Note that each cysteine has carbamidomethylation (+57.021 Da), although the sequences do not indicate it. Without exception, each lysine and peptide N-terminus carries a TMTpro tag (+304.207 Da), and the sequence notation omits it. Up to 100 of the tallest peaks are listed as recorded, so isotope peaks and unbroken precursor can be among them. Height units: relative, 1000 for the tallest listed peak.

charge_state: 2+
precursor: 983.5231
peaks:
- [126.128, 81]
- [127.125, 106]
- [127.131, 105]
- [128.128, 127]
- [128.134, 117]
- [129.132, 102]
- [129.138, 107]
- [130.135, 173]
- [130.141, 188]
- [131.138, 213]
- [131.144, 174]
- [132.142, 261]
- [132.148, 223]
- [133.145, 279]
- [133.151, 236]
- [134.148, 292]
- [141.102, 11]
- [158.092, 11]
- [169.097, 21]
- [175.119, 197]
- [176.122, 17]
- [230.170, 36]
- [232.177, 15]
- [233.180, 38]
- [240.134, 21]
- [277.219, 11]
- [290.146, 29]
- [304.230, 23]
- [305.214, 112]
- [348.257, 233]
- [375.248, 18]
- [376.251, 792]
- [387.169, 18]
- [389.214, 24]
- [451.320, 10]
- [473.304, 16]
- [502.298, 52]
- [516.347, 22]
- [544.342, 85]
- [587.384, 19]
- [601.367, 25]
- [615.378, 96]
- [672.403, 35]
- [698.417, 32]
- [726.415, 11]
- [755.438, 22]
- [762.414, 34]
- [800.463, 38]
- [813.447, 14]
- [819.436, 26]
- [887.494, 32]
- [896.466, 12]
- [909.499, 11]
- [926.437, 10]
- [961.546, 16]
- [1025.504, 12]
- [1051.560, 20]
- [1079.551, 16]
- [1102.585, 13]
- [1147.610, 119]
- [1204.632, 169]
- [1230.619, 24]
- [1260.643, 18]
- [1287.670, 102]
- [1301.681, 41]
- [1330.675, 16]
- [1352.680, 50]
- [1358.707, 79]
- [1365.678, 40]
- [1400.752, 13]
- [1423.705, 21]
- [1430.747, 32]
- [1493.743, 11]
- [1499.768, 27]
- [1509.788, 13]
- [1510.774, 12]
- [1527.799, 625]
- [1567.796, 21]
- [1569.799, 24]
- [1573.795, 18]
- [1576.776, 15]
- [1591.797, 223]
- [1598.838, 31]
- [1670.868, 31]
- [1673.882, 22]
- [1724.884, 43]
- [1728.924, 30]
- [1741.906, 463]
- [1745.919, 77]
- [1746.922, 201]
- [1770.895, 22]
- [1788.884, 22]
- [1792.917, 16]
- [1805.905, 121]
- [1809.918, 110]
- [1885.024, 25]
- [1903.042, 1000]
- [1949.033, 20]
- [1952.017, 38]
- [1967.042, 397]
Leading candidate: APAAM(ox)GPYSQAVLVDR (confidence 0.99)
Mods: oxidation on M5
Calculated monoisotopic mass: 1965.0314 Da
Precursor error: +0.1 ppm
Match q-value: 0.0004
Protein's organism: Python bivittatus
Fragment assignments:
y1: 175.119
y2: 290.146
y3: 389.214
y4: 502.298
y5: 601.367
y6: 672.403
y7: 800.463
y8: 887.494
y10: 1147.610
y11: 1204.632
y14: 1493.743
b1: 376.251
b2: 473.304
b3: 544.342
b4: 615.378
b5: 762.414
b6: 819.436
b8: 1079.551
b11: 1365.678
y1-NH3: 158.092
y12-CH4SO: 1287.670
y13-CH4SO: 1358.707
b5-CH4SO: 698.417
b6-CH4SO: 755.438
b9-CH4SO: 1102.585
b11-CH4SO: 1301.681
b12-CH4SO: 1400.752
a1: 348.257
a3: 516.347
a4: 587.384
a8: 1051.560
internal-PAA: 240.134
internal-PAAM(ox): 387.169
cleaved tag: 305.214
reporter ion: 126.128
reporter ion: 127.125
reporter ion: 127.131
reporter ion: 128.128
reporter ion: 128.134
reporter ion: 129.132
reporter ion: 129.138
reporter ion: 130.135
reporter ion: 130.141
reporter ion: 131.138
reporter ion: 131.144
reporter ion: 132.142
reporter ion: 132.148
reporter ion: 133.145
reporter ion: 133.151
reporter ion: 134.148
y1 isotope: 176.122

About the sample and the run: The sample material stems from Python bivittatus. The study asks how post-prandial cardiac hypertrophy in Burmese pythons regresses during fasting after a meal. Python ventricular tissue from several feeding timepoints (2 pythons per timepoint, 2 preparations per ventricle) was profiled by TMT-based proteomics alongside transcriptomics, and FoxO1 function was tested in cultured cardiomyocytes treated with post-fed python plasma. Recorded for this sample: material: heart ventricle tissue; mixed: pooled feeding timepoints (TMT multiplex). The proteins underwent trypsin digestion. The instrument was Q Exactive HF-X. These are deconvoluted peaks, so an ion of higher charge, the precursor included, can appear at its 1+ m/z.